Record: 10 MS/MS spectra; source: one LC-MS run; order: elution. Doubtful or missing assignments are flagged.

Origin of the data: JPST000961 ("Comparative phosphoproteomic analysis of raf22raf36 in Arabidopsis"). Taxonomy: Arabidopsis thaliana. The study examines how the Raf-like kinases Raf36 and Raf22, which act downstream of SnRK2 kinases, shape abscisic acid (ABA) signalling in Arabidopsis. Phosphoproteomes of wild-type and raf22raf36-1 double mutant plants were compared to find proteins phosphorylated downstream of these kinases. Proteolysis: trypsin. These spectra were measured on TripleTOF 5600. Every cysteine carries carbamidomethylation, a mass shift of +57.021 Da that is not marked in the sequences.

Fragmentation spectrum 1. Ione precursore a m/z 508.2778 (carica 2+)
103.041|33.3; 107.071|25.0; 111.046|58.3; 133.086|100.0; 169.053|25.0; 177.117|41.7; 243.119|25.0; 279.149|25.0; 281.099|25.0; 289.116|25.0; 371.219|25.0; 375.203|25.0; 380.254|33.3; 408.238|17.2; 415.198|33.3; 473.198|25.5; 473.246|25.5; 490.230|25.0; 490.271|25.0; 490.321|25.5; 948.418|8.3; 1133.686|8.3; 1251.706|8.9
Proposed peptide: no reliable match

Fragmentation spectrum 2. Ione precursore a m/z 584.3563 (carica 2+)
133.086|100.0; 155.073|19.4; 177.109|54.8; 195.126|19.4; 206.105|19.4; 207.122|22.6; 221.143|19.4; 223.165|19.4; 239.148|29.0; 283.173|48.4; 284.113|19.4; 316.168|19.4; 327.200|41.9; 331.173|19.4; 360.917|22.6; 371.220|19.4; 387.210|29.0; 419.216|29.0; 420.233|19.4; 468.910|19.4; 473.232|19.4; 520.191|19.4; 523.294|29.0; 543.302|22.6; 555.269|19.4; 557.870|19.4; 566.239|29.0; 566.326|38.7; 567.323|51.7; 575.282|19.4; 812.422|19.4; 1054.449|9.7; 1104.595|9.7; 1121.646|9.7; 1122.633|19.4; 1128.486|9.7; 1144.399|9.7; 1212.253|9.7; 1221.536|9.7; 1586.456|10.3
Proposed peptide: none found

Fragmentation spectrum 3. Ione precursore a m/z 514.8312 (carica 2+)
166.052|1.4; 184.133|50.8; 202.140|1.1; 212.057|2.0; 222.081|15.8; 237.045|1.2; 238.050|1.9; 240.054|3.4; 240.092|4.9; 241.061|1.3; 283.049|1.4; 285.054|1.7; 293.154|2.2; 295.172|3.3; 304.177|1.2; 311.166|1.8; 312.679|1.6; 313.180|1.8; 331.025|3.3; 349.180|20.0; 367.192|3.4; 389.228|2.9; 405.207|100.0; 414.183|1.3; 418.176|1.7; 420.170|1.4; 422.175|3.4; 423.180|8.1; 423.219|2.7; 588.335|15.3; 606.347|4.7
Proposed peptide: unassigned

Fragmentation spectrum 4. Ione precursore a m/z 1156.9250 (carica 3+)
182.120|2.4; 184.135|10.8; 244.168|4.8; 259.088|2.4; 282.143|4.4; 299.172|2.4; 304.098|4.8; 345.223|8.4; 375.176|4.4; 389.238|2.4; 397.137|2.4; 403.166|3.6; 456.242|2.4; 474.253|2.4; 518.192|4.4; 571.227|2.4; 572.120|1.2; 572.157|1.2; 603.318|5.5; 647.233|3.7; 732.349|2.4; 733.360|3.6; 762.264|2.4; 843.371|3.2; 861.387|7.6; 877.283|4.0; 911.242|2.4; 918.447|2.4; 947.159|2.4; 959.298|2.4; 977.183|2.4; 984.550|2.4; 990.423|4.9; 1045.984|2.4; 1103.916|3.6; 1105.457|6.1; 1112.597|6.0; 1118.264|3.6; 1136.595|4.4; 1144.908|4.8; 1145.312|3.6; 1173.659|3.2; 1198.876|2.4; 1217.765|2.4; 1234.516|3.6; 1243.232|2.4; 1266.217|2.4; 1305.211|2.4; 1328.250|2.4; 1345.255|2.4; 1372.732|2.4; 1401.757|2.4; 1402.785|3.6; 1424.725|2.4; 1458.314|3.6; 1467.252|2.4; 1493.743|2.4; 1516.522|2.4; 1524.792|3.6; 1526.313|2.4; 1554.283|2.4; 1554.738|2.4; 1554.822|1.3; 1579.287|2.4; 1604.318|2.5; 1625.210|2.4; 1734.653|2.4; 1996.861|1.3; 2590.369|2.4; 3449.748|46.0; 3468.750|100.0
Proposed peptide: no reliable match

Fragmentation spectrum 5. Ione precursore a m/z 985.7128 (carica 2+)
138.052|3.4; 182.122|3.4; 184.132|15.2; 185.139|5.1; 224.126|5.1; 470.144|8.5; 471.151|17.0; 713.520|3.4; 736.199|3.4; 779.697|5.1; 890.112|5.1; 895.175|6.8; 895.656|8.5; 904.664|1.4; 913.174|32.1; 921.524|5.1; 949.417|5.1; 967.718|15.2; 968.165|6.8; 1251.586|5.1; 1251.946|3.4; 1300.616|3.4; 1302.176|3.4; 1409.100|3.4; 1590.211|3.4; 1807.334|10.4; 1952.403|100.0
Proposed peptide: no peptide assigned

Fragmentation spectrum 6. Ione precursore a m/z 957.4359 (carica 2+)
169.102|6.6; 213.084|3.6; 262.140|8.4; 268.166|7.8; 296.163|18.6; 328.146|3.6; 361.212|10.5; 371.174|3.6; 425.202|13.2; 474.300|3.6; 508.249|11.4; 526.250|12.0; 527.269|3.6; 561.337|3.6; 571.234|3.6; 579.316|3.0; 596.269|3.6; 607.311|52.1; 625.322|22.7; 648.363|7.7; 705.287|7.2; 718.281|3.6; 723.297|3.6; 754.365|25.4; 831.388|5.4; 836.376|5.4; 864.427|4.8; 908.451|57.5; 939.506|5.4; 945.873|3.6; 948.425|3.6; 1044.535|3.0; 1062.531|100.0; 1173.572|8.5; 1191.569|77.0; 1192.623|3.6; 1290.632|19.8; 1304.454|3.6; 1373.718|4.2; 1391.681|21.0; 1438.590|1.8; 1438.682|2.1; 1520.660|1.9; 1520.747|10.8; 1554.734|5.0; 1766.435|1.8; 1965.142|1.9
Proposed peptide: no reliable match

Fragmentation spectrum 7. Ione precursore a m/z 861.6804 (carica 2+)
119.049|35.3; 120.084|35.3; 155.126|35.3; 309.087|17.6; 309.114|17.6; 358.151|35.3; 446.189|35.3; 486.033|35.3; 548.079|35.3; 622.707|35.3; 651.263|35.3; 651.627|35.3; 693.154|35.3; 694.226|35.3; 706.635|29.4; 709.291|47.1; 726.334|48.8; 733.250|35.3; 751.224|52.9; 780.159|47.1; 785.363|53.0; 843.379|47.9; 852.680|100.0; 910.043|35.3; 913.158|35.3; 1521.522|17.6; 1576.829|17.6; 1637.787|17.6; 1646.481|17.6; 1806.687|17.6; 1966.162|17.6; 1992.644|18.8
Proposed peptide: no reliable match

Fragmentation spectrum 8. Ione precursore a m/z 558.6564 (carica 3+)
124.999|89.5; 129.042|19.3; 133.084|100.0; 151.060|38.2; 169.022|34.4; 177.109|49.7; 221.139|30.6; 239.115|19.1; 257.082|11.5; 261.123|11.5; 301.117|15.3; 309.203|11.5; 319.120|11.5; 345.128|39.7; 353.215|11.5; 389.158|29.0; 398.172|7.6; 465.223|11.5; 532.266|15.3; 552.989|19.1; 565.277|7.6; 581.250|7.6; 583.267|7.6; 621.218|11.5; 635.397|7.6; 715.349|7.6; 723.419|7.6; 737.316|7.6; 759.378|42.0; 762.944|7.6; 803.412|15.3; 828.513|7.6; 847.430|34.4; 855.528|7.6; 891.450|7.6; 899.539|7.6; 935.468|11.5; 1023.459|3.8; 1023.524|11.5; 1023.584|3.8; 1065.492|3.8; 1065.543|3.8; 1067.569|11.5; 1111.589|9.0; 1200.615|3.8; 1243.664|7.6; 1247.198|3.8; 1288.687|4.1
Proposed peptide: unidentified

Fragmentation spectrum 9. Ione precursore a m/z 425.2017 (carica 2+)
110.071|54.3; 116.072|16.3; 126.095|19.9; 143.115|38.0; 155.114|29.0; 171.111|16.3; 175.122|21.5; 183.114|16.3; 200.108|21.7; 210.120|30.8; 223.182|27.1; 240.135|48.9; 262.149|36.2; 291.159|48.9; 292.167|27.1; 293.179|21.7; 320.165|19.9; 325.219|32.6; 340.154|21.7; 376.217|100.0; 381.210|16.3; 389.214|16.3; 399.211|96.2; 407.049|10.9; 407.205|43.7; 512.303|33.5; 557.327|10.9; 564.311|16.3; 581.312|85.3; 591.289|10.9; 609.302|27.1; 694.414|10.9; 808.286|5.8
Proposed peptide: GLS[Phospho]LHSR
Certainty: fairly high
What each peak is: imm H 110.071; a2 143.115; b2 171.111; y1 175.122; b3-H3PO4 240.135; y2 262.149; y5-H3PO4^2 291.159; y5^2 340.154; prec-H3PO4^2 376.217; y3 399.211; y4 512.303; y5-H3PO4 581.312; y6-H3PO4 694.414

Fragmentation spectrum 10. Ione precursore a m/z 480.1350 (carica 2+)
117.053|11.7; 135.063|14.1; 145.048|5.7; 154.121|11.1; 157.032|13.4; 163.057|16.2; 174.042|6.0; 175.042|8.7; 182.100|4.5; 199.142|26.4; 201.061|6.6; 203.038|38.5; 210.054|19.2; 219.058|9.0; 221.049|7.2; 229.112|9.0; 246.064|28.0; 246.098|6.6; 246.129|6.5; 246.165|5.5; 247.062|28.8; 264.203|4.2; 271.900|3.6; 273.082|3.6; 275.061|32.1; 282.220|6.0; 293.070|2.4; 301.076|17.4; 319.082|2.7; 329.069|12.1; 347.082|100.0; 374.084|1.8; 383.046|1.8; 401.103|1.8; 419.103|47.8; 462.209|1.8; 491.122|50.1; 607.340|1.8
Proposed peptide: no reliable match